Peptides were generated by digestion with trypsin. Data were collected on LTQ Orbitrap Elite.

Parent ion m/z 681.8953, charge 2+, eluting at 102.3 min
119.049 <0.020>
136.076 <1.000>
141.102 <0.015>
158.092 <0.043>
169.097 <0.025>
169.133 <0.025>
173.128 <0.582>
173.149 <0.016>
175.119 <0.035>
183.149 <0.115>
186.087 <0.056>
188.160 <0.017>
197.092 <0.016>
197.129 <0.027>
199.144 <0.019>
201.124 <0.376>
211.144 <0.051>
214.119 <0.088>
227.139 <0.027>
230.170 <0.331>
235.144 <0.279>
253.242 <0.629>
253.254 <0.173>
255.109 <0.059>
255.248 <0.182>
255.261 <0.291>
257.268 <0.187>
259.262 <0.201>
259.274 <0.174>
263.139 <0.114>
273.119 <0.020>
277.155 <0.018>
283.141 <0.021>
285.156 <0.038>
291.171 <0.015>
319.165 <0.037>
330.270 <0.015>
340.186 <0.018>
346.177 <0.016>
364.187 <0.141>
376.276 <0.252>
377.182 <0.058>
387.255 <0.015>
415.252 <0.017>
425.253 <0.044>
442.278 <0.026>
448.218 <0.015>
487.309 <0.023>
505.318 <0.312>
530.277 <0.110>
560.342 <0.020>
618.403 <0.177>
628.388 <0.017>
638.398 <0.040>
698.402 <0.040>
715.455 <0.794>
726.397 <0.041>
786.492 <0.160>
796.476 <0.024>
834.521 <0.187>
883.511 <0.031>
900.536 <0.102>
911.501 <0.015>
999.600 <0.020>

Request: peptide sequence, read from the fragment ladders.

Neutral precursor mass: 1361.776 Da, from m/z 681.8953 at charge 2+.

y-ion ladder, read starting at the C-terminus, from H2O plus a proton (19.018):
y1 376.276: +357.258 = K(+229.16)
y2 505.318: +129.042 = E
y3 618.403: +113.085 = L/I
y4 715.455: +97.052 = P
y5 786.492: +71.037 = A
y6 900.536: +114.044 = N
y7 999.600: +99.064 = V
MH+ - last y ion: 363.18 = a gap that this step does not resolve

b-ion series, N-terminus onward, starting at 1.007 (a proton):
b2 201.124: +200.117 = a gap, perhaps L/I + S, or T + V
b3 364.187: +163.063 = Y

Together the steps give [200.117]YVNAPLEK[TMT6plex], with each open stretch written as its mass. L stands for leucine or isoleucine, which have the same mass.

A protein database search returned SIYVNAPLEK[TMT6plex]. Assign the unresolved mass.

SI accounts for the 200.117 gap (calc. 200.116).
Calculated mass 1361.776 Da; observed 1361.776 Da.

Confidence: very high, 99%
Marked peaks:
- 136.076: imm(Y)
- 141.102: int AP-CO
- 158.092: int NA-CO
- 169.097: int AP
- 173.128: a2
- 183.149: int PL-CO
- 186.087: int NA
- 201.124: b2
- 211.144: int PL
- 214.119: int VN
- 230.170: whole tag
- 235.144: int YV-CO
- 263.139: int YV
- 277.155: int IY
- 283.141: int NAP
- 285.156: int VNA
- 340.186: int PLE
- 346.177: b3-H2O
- 364.187: b3
- 376.276: y1
- 377.182: int YVN
- 448.218: int YVNA
- 487.309: y2-H2O
- 505.318: y2
- 618.403: y3
- 715.455: y4
- 786.492: y5
- 883.511: y6-NH3
- 900.536: y6
- 999.600: y7